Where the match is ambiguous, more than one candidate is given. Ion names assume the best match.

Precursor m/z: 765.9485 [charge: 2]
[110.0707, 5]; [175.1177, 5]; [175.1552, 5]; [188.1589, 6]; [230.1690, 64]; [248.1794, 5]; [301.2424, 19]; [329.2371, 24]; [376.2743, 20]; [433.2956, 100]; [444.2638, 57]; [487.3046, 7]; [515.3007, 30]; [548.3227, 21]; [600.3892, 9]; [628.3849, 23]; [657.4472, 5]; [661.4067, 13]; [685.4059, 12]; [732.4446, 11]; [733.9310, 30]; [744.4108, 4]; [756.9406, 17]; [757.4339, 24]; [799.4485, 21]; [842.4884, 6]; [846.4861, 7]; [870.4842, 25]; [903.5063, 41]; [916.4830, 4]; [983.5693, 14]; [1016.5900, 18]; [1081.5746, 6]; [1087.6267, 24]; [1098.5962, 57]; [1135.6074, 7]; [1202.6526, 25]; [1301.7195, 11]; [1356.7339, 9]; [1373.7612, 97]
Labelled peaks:
mz,ion
230.1690,cleaved tag
301.2424,a1
329.2371,b1
376.2743,y1
433.2956,y2
444.2638,b2
487.3046,a3
515.3007,b3
548.3227,y3
600.3892,a4
628.3849,b4
661.4067,y4
685.4059,b5
732.4446,y5
756.9406,precursor-H2O^2+
757.4339,precursor-NH3^2+
799.4485,b6
842.4884,a7
846.4861,y6
870.4842,b7
903.5063,y7
983.5693,b8
1016.5900,y8
1081.5746,b9-NH3
1087.6267,y9
1098.5962,b9
1202.6526,y10
Putative peptide: [TMT6plex]-VDALGNAIDGK[TMT6plex] (confident)
Modifications: a TMT 6/10/11-plex tag on the N-terminus and a TMT 6/10/11-plex tag on K11
Molecular formula: C61[13C]8H117N15[15N]2O21
Mass error: +0.4 ppm
Explained intensity: 78%
Bonds covered: 10 of 10
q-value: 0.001
Protein: ATP synthase subunit alpha (ATP5F1A, A0ABI7YD11)
Protein's organism: Felis catus
Neutral mass: 1529.882 Da

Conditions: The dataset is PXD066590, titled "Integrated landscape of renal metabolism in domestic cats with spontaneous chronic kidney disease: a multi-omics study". Species of origin: Felis catus. Sample conditions: material: kidney cortex. Peptides were produced with trypsin as the protease. Recorded on Orbitrap Fusion Lumos.